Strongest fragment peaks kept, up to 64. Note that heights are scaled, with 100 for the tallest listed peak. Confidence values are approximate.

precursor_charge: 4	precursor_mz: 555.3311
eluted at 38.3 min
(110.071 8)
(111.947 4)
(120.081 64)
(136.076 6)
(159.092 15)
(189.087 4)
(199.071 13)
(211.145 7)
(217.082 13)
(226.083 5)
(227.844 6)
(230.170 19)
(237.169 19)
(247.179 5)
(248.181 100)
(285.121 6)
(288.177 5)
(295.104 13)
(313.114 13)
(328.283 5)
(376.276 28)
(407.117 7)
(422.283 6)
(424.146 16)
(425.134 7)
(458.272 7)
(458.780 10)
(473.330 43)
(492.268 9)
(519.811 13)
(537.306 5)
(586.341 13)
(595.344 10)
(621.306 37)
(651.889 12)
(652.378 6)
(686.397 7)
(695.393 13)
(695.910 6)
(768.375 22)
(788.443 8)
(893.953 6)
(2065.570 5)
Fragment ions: y1 +K[TMT6plex] at 376.28; y2 +P at 473.33; y2^2+ at 237.17; b4^2+ at 458.78; b7^2+ +TAT at 595.34; b8^2+ +L at 651.89; b10^2+ +SW at 788.44; b7-18^2+ at 586.34; b9-18^2+ at 686.40; imm. W at 159.09; cleaved tag at 230.17
Matches:
- [TMT6plex]-VDK[TMT6plex]DTATLSWGLPK[TMT6plex] (0.99)
Elemental formula: C93[13C]12H171N20[15N]3O28; Matched intensity: 29%; Cleavages seen: 6 of 13; Neutral mass: 2217.295 Da

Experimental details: Species sampled: Homo sapiens. Recorded for this sample: material: vitreous humor. Proteins were digested with trypsin. Spectra were acquired by HCD fragmentation; the instrument was Orbitrap Exploris 480.